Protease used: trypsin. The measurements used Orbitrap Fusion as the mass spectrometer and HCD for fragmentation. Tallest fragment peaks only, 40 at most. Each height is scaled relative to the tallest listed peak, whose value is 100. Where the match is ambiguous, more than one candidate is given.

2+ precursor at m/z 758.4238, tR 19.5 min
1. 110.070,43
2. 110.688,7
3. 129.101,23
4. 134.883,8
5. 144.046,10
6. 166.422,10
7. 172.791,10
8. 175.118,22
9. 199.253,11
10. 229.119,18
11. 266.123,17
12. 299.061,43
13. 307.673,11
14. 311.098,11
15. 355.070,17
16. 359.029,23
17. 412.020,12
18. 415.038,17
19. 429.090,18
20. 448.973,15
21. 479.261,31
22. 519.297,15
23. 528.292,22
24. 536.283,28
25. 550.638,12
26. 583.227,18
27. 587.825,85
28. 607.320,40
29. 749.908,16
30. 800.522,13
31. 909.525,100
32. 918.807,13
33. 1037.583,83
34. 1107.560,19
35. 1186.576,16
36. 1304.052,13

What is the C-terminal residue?
R, arginine.

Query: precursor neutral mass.
Evaluating 2 × (m/z − 1.00728) gives 1514.833 Da.

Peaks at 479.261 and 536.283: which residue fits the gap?
The peaks are 57.022 apart, matching glycine (G) with residue mass 57.021.

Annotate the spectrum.
- y9, 909.525
- y12(2+), 587.825
- y11, 1037.583
- H immonium, 110.070
- b6, 607.320
- b4, 479.261
- b5, 536.283
- y5, 528.292
- y1, 175.118
- b2, 229.119
- int HGA, 266.123
- parent-17(2+), 749.908
- y11(2+), 519.297

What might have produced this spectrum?
1) DLIHGAPVGKPAANR - very high

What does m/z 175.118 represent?
The ion observed at m/z 175.118 is y1. It represents the last residue (R), charge 1+.